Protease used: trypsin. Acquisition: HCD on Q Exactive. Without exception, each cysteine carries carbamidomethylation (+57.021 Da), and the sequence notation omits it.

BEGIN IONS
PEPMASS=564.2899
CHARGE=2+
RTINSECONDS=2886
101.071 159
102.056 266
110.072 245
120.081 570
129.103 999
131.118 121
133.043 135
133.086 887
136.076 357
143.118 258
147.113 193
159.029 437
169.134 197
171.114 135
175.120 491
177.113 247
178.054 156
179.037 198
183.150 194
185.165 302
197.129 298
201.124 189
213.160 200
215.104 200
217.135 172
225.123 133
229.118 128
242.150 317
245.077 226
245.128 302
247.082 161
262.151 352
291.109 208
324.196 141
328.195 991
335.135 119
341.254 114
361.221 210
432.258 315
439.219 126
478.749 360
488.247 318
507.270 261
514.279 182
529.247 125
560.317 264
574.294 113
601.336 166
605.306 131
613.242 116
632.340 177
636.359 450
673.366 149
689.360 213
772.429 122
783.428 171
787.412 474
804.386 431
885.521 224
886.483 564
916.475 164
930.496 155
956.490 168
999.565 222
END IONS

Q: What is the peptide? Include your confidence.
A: (-17.03)-QLVDEQAVSR
Confidence in the match: confident, 99%

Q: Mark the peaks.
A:
175.120: y1
804.386: y7
262.151: y2
432.258: y4
245.128: y2-NH3
197.129: a2
102.056: imm(E)
560.317: y5
689.360: y6
361.221: y3
101.071: imm(Q)
324.196: b3
225.123: b2
439.219: b4

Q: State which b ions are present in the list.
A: b2, b3 and b4.

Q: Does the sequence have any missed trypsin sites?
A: The peptide contains none.